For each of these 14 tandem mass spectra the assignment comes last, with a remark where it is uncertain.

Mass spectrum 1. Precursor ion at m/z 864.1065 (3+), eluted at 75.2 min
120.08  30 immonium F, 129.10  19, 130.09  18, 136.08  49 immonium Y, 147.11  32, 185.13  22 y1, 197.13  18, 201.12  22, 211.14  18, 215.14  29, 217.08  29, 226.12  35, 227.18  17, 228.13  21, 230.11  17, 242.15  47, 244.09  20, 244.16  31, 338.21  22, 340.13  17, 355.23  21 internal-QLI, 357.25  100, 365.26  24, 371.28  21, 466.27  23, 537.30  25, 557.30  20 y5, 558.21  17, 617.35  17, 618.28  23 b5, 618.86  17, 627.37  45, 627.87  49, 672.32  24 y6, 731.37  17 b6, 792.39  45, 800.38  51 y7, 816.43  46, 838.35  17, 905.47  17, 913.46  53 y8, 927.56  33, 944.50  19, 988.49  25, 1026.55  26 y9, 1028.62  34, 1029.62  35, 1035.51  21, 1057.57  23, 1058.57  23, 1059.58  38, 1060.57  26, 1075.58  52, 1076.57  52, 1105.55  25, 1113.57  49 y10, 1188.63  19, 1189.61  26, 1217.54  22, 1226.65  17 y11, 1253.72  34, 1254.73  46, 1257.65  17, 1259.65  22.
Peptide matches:
#1 NDFQLIGIQDGYLSLLQDSGEVR[+10.0083], probability 0.90
Precursor error: +1.0 ppm; Observed mass: 2589.298 Da; Residues whose order the peaks leave open: N1-L5, G7-Y12, S19-V22

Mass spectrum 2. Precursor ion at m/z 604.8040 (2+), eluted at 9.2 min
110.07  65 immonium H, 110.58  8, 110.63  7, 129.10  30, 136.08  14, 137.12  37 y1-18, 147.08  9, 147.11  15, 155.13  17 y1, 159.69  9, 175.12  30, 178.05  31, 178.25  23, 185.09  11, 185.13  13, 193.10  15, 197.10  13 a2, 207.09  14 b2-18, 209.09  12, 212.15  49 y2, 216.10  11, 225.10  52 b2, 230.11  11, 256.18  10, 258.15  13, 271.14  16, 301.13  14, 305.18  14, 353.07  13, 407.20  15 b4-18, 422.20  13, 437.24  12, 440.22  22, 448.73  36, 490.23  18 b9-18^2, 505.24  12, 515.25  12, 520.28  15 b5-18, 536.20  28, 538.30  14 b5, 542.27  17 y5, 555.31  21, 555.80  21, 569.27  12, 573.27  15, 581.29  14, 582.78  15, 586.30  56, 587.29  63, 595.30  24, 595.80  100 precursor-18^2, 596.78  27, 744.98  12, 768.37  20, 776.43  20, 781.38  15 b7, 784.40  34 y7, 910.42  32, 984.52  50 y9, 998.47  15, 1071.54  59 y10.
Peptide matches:
#1 HSTVLENTDGK[+8.0142], probability 0.99
Precursor error: +0.8 ppm; Observed mass: 1207.593 Da; Residues whose order the peaks leave open: T3-V4, T8-D9

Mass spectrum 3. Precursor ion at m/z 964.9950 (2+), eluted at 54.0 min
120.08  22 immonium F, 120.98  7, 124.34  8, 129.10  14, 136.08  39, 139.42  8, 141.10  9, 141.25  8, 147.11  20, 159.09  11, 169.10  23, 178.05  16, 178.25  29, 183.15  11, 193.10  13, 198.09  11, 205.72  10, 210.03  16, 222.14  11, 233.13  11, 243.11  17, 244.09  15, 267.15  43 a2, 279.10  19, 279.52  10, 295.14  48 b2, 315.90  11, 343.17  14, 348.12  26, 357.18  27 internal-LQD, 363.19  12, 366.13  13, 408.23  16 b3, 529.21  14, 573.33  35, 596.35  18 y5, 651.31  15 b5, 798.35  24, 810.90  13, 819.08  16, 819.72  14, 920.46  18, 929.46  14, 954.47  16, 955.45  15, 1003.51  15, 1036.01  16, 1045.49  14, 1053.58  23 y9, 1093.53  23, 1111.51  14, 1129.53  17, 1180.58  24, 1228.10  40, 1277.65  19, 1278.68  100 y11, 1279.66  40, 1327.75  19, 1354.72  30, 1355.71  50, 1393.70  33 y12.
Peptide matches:
#1 FFLQDPQSQELDVQVK[+8.0142], probability 0.75
Observed mass: 1927.975 Da

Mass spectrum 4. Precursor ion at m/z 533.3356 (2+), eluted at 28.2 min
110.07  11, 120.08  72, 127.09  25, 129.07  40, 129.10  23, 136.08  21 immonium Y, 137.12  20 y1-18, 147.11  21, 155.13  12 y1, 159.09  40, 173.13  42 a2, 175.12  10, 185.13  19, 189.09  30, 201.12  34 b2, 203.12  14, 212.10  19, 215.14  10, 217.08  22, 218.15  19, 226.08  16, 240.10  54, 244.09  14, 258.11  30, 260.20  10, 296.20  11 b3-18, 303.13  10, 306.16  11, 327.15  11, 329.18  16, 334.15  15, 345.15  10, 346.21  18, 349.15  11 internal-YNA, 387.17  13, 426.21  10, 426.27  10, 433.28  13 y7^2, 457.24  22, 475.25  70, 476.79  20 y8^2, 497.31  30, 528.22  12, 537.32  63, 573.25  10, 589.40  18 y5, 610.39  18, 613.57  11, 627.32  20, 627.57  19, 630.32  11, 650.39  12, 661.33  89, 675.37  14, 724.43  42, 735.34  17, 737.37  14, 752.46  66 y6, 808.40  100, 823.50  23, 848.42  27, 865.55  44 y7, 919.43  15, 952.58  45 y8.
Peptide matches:
#1 LSIYNALK[+8.0142]K[+8.0142], probability 0.99
Precursor error: +0.2 ppm; Observed mass: 1064.657 Da; Residues whose order the peaks leave open: N5-K8

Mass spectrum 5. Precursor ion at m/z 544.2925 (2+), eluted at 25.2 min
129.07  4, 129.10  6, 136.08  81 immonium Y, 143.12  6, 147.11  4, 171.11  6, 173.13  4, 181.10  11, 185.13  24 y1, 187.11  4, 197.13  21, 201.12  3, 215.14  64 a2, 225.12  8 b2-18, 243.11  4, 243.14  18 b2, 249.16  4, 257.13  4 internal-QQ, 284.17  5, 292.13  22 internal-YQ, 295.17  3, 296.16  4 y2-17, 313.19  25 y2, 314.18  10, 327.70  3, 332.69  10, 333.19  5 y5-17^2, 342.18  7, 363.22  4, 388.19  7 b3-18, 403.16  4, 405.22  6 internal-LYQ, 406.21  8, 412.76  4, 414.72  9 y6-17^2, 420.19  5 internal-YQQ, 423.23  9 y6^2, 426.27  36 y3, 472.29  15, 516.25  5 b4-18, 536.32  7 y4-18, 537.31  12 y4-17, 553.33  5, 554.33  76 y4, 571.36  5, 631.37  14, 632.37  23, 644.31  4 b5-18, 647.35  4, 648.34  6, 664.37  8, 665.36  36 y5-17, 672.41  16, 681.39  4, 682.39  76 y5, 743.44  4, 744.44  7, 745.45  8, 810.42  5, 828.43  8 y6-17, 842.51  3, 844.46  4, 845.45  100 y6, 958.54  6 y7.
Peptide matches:
#1 ELYQQLQR[+10.0083], probability 0.99
Precursor error: +0.7 ppm; Observed mass: 1086.570 Da; Residues whose order the peaks leave open: none

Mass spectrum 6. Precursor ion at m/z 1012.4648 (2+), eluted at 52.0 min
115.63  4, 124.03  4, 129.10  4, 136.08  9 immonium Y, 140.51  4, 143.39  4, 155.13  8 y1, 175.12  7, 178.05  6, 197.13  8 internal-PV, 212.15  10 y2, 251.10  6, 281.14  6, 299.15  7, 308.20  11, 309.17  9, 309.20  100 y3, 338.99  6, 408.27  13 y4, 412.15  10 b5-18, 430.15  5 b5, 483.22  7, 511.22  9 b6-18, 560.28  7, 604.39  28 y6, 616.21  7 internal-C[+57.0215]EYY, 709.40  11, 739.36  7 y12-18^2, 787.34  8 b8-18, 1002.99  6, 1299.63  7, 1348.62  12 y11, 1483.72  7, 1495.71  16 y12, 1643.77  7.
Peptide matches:
#1 EAGDGVFEC[+57.0215]EYYPVVPGK[+8.0142], probability 0.90
Precursor error: +1.3 ppm; Observed mass: 2022.915 Da; Residues whose order the peaks leave open: E1-G5, E8-Y12, P13-V14

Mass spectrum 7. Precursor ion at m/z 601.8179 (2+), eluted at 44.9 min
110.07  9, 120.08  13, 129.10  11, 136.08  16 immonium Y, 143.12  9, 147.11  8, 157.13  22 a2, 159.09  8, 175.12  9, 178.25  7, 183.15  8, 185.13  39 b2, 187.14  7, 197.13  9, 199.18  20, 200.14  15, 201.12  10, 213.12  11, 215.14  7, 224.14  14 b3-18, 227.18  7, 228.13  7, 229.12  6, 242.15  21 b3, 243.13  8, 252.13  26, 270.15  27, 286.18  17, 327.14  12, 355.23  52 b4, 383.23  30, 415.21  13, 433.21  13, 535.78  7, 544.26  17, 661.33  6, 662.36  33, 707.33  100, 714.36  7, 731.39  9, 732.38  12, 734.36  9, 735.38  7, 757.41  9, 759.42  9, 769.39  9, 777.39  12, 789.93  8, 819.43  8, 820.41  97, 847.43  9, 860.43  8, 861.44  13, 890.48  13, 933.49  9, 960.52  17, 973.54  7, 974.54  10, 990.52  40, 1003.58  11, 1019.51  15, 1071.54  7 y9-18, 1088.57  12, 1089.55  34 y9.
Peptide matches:
#1 IAGLYEEIER[+10.0083], probability 0.30
#2 LIDEVIEDTR, probability 0.20
More than one peptide fits the precursor and some of the fragments.
Observed mass: 1201.621 Da

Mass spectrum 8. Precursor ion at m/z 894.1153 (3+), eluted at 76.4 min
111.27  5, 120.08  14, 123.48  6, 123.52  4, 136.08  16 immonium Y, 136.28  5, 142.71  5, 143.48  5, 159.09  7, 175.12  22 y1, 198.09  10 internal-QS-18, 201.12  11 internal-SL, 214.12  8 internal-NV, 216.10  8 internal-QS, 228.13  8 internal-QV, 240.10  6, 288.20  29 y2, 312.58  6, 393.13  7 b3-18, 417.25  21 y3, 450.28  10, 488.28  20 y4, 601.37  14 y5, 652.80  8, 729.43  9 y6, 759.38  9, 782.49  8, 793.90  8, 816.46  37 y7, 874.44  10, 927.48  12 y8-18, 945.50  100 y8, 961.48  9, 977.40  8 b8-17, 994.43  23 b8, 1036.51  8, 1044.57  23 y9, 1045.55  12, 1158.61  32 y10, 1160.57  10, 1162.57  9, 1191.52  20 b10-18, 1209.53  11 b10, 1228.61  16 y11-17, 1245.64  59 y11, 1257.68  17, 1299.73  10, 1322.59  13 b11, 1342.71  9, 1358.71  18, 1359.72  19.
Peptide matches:
#1 YSC[+57.0215]QLN[+0.9840]QVQSLISNVESQLAEIR, probability 0.65
#2 YSC[+57.0215]Q[+0.9840]LNQVQSLISNVESQLAEIR, probability 0.15
#3 YSC[+57.0215]QLNQ[+0.9840]VQSLISNVESQLAEIR, probability 0.15
The peaks do not settle the modification site.
Observed mass: 2679.324 Da

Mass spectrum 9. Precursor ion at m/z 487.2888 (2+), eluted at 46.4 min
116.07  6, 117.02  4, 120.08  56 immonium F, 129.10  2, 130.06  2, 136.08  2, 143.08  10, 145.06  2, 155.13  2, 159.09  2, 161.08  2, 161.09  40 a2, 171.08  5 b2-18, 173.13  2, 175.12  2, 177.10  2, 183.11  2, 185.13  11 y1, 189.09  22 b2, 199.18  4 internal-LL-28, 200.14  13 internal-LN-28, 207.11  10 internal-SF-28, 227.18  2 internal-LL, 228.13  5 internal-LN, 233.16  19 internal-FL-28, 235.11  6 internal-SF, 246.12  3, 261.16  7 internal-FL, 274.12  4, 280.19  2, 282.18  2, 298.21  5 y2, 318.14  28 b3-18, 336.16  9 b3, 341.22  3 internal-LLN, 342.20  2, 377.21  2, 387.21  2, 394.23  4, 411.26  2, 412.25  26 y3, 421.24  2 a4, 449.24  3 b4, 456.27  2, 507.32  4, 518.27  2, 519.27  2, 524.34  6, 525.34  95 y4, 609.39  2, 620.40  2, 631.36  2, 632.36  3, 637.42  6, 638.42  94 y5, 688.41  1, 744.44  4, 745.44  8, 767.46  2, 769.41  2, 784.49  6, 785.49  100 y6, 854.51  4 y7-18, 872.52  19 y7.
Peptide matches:
#1 TSFLLNLR[+10.0083], probability 0.99
Precursor error: -0.1 ppm; Observed mass: 972.563 Da; Residues whose order the peaks leave open: none

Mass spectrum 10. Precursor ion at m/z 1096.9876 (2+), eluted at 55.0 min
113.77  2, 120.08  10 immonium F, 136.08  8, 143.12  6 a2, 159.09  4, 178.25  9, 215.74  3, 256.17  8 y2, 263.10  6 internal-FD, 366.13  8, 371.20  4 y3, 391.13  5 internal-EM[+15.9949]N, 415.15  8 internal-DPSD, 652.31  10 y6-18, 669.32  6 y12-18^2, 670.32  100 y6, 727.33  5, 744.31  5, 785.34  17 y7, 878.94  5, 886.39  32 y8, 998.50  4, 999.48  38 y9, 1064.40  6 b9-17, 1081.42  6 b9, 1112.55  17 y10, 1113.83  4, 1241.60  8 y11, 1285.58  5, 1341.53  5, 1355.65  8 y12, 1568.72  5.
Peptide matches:
#1 GLFDEEM[+15.9949]NEILTDPSDDTK[+8.0142], probability 0.99
Precursor error: +2.2 ppm; Observed mass: 2191.961 Da; Residues whose order the peaks leave open: G1-M7, P14-D16, T18-K19

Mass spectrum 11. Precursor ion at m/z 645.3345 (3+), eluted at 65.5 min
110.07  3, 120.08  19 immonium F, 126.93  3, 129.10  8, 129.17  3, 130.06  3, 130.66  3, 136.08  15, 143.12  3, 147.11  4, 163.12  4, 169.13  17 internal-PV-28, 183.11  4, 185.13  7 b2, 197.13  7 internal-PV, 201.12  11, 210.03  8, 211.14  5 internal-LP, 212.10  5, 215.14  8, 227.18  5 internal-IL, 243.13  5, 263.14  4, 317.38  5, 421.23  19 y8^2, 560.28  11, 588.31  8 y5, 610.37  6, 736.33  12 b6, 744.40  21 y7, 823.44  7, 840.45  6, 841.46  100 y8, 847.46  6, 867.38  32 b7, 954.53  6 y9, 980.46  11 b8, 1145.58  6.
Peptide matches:
#1 LAM[+15.9949]QEFMILPVGAANFR[+10.0083], probability 0.85
#2 LAMQEFM[+15.9949]ILPVGAANFR[+10.0083], probability 0.05
The peaks do not settle the modification site.
Precursor error: -0.7 ppm; Observed mass: 1932.982 Da; Residues whose order the peaks leave open: L1-A2, M3-F6, V11-G12, A13-R17

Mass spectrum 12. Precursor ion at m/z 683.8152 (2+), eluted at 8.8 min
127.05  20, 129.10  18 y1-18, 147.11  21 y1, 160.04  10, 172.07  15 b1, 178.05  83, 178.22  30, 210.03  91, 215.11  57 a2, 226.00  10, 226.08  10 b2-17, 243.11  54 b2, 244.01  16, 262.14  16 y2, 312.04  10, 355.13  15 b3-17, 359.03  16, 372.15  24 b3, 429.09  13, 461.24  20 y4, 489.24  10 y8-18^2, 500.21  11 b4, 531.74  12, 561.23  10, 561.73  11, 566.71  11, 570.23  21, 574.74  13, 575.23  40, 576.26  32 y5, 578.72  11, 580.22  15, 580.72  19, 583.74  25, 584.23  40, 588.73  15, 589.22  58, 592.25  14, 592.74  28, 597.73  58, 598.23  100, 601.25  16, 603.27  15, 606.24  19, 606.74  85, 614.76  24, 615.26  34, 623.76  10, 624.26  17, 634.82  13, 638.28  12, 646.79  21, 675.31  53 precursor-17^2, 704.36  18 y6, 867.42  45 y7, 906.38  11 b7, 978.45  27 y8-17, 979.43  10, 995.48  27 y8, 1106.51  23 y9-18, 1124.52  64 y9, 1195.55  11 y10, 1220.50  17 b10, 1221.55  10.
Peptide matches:
#1 [+57.0215]-NAEQYKDQADK, probability 0.70
Observed mass: 1365.616 Da

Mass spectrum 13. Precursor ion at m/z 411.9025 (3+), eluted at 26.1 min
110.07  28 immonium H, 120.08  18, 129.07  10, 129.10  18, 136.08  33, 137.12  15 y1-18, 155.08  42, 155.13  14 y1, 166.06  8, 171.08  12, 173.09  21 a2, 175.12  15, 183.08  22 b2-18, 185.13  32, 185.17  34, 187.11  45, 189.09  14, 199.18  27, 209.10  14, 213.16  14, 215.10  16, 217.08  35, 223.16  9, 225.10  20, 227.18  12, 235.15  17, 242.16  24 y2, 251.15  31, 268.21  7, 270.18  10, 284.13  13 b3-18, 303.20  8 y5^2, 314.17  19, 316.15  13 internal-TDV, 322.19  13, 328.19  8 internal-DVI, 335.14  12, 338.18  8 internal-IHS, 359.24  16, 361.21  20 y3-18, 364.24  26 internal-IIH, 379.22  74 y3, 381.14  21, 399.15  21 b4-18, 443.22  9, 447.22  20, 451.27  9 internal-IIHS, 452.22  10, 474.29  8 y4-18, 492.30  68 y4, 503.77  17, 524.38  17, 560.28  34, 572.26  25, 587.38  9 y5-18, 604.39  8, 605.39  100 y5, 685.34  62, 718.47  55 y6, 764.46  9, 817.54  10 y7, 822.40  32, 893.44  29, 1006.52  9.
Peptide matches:
#1 EATDVIIIHSK[+8.0142], probability 0.99
Precursor error: +0.1 ppm; Observed mass: 1232.686 Da; Residues whose order the peaks leave open: E1-D4

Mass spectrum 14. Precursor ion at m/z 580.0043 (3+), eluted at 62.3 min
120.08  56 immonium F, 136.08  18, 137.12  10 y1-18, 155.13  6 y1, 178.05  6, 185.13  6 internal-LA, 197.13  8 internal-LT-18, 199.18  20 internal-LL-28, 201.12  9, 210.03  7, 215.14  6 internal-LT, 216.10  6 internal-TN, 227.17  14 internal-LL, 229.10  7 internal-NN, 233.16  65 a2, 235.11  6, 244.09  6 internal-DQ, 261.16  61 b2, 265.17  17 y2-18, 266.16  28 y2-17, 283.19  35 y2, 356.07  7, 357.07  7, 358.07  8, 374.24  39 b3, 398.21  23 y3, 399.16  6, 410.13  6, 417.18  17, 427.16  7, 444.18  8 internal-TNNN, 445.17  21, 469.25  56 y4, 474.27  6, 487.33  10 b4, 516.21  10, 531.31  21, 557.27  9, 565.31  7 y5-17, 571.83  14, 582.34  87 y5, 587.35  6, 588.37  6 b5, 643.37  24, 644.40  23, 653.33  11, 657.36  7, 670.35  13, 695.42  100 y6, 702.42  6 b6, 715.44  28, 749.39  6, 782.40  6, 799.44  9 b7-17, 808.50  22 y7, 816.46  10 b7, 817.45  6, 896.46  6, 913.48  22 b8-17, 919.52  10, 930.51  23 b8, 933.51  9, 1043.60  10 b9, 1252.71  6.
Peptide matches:
#1 IFLLTNNNLLLADQK[+8.0142], probability 0.99
Precursor error: -0.3 ppm; Observed mass: 1736.991 Da; Residues whose order the peaks leave open: I1-F2

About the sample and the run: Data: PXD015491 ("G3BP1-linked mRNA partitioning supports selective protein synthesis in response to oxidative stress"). Sample: Homo sapiens. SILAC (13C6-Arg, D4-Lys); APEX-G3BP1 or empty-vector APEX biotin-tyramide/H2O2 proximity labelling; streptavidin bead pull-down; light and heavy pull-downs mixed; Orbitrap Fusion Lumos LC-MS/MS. Sample conditions: strain: PC-3; material: cells; extract: streptavidin pull-down of APEX-biotinylated proteins; silac mix: light empty-vector APEX control and heavy APEX-G3BP1. Digestion was done with trypsin. The measurements used Orbitrap Fusion Lumos as the mass spectrometer and HCD for fragmentation.